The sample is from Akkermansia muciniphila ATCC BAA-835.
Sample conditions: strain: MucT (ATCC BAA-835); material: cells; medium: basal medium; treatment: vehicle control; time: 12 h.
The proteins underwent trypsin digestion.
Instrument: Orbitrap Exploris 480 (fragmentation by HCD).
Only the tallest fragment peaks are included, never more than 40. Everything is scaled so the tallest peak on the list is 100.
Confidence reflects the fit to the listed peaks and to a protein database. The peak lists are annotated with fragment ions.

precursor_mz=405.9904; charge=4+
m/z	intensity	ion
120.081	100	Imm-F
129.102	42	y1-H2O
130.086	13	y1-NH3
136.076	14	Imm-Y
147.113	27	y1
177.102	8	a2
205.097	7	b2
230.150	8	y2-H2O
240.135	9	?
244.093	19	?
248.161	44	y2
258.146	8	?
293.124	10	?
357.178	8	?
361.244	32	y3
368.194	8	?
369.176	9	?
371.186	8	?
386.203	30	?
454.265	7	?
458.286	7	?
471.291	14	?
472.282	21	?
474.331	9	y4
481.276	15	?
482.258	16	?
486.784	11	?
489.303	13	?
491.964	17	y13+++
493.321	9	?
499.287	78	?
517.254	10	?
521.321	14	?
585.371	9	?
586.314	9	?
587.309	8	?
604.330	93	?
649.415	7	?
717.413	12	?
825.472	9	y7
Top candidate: FGPRPIKSTYLITK
Estimated probability: 90%
Formula: C77H125N19O19
Intensity explained: 42%
Bonds covered: 7 of 13
Protein match: Pyruvate flavodoxin/ferredoxin oxidoreductase domain protein (Amuc_0799, B2UQ98)
Protein's organism: Akkermansia muciniphila
Neutral mass: 1619.932 Da
Order not shown by the fragments: P3-K7, S8-Y10
Further peaks fit a co-eluting peptide: KEQLIDQLTK (3+, m/z 405.90): b2 at 258.15 | b3 at 386.20 | y4 at 489.30 | b4 at 499.29 | y5 at 604.33 | y6 at 717.41